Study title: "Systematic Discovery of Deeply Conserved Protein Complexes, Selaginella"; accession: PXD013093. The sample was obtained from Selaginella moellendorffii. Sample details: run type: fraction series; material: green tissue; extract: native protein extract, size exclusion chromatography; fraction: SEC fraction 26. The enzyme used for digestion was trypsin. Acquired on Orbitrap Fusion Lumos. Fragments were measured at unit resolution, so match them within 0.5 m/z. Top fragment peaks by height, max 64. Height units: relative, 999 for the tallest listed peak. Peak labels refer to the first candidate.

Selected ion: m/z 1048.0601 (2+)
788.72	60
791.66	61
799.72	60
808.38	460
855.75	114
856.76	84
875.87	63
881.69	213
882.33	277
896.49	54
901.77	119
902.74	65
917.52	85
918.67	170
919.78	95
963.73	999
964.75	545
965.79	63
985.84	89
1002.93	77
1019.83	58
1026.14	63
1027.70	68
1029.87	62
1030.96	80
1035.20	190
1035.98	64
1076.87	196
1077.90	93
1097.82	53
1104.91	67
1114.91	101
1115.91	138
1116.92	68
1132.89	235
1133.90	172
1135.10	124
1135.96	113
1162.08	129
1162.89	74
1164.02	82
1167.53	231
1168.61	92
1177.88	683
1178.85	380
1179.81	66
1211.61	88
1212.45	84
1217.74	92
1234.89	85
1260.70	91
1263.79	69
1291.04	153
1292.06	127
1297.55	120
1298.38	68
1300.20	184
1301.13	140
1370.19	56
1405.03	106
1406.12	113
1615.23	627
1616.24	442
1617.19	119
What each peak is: 963.73 y_9, 1076.87 y_10 +L, 1177.88 y_11 +T, 1291.04 y_12 +I, 1405.03 y_13 +N, 1615.23 y_15 +PL, 808.38 y_15^2, 881.69 y_16^2 +F, 918.67 b_8, 1019.83 b_9 +T, 1132.89 b_10 +L, 788.72 b_7-NH3, 901.77 b_8-NH3, 1002.93 b_9-NH3, 1114.91 b_10-H2O, 1115.91 b_10-NH3, 1104.91 a_10, 902.74 b_8-NH3 13C, 919.78 b_8 13C, 964.75 y_9 13C, 1077.90 y_10 13C, 1116.92 b_10-NH3 13C, 1133.90 b_10 13C, 1178.85 y_11 13C, 1292.06 y_12 13C, 1406.12 y_13 13C, 1616.24 y_15 13C
What it could be: {"VYAFPLNITLPESVEAFGK": 0.90}
Intensity explained: 64%
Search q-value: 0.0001
Protein: Uncharacterized protein (SELMODRAFT_271526, D8SFD9)
Protein positions: 62-80
Species: Selaginella moellendorffii
Precursor neutral mass: 2094.106 Da
Residues the ladder does not order: V1-A3, P5-L6, P11-K19